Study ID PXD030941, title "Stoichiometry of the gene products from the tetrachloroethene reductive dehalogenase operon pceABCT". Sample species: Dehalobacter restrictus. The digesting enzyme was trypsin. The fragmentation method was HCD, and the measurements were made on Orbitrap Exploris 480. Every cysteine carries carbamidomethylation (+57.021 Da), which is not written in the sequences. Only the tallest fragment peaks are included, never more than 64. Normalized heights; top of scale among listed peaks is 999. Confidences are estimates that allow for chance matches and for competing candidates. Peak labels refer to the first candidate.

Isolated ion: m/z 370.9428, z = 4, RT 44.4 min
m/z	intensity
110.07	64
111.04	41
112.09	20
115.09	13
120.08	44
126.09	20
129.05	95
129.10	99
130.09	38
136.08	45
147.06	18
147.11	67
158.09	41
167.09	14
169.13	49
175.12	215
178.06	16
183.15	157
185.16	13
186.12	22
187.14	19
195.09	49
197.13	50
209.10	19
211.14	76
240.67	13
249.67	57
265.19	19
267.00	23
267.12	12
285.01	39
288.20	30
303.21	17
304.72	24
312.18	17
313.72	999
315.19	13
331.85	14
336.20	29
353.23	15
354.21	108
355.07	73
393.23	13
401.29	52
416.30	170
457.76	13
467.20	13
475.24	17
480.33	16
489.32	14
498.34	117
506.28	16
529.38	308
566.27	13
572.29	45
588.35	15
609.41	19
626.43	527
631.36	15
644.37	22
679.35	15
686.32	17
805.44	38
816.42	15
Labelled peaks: 175.12 y1, 110.07 imm H, 572.29 y4, 136.08 imm Y, 158.09 y1-NH3, 112.09 imm R-NH3, 312.18 y2, 475.24 y3, 816.42 y6, 566.27 b6
ID: VSGNAHVIMPYHR [fairly high]
Elemental formula: C65H101N21O17S
Theoretical neutral mass: 1479.7405 Da
Mass error: +1.1 ppm
Intensity explained: 11%
Bond coverage: 6 of 12
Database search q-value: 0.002
Observed mass: 1479.742 Da
Order not fixed by the main ion series: V1-H6, I8-M9